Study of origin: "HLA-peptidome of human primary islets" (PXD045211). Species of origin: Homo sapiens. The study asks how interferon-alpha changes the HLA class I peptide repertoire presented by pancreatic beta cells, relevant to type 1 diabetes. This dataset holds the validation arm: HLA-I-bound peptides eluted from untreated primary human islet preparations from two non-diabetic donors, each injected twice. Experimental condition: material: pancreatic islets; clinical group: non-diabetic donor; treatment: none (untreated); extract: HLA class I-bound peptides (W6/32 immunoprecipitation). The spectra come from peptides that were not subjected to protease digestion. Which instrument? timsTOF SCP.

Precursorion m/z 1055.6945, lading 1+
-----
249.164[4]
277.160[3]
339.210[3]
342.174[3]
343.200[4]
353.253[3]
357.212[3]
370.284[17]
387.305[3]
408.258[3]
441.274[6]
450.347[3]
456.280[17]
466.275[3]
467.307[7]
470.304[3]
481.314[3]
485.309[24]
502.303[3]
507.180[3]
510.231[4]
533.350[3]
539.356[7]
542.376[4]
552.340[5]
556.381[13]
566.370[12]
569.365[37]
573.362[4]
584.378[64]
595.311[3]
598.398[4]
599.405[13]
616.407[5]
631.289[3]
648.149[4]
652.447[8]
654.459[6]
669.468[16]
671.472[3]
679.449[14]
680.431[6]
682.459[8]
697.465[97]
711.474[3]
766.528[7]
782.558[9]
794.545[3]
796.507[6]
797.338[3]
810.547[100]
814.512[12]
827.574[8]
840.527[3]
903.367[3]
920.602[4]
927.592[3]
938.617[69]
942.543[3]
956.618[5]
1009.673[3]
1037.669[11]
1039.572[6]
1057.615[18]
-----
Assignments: 814.512 y_7, 927.592 y_8, 370.284 b_3, 485.309 b_4, 584.378 b_5, 697.465 b_6, 810.547 b_7, 938.617 b_8, 796.507 y_7-H2O, 467.307 b_4-H2O, 566.370 b_5-H2O, 679.449 b_6-H2O, 680.431 b_6-NH3, 920.602 b_8-H2O, 556.381 a_5, 669.468 a_6, 782.558 a_7, 1037.669 precursor-H2O, 343.200 int. KDV, 357.212 int. LKD, 441.274 int. DVLL, 456.280 int. LKDV
Rank 1: KLKDVLLQV, 0.99
Mods: none
Molecular formula: C49H90N12O13
Error: +11.5 ppm
Explained intensity: 70%
Bonds covered: 8 of 8
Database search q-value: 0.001
From protein: Myosin-9 (MYH9, P35579)
Protein positions: 1843-1851
Neutral mass: 1054.687 Da
Order taken from the database: none